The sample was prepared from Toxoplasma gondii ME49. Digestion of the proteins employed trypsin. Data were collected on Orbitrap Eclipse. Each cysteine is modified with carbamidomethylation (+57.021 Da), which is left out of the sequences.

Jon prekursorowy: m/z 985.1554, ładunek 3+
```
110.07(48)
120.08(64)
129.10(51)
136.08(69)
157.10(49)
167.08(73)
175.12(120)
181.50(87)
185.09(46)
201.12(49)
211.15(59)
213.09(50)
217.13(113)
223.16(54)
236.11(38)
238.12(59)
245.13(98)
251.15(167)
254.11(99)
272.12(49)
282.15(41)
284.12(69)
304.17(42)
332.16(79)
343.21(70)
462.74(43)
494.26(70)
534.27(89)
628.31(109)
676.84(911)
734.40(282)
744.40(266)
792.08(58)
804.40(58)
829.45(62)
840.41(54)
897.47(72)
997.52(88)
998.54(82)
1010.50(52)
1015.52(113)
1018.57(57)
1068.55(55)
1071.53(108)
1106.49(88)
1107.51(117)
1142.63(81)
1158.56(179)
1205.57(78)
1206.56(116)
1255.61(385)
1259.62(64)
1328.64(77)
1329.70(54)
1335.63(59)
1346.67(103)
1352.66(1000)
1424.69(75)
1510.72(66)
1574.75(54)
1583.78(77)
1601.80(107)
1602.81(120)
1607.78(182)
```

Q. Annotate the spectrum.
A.
175.12 → y(1)
343.21 → y(3)
734.40 → y(6)
897.47 → y(7)
1071.53 → y(9)
1158.56 → y(10)
1255.61 → y(11)
628.31 → y(11)²⁺
1352.66 → y(12)
676.84 → y(12)²⁺
1510.72 → y(14)
1607.78 → y(15)
804.40 → y(15)²⁺
251.15 → b(2)
534.27 → b(5)
744.40 → b(7)
1015.52 → b(10)
1346.67 → b(13)
1601.80 → b(16)
1335.63 → y(12)-NH3
997.52 → b(10)-H2O
1328.64 → b(13)-H2O
1583.78 → b(16)-H2O
223.16 → a(2)
157.10 → internal PS-CO
167.08 → internal PS-H2O
185.09 → internal PS
211.15 → internal PL
213.09 → internal PD
217.13 → internal PF-CO
245.13 → internal PF
254.11 → internal PSS-H2O
272.12 → internal PSS
282.15 → internal PPS
284.12 → internal PDA
332.16 → internal SPF
494.26 → internal PDAPL
110.07 → immonium H
120.08 → immonium F
136.08 → immonium Y
1602.81 → b(16) iso1

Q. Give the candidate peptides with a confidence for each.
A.
#1 LHPDAPLPSSPFSPSAPPSSSYPFFPAR (0.99)

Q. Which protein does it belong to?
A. Cyclic phosphodiesterase-like protein (TGME49_249780, A0A125YP35), residues 24 to 51.

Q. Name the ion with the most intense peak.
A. m/z 1352.66 is y(12): the last 12 residues (PPSSSYPFFPAR), charge 1+.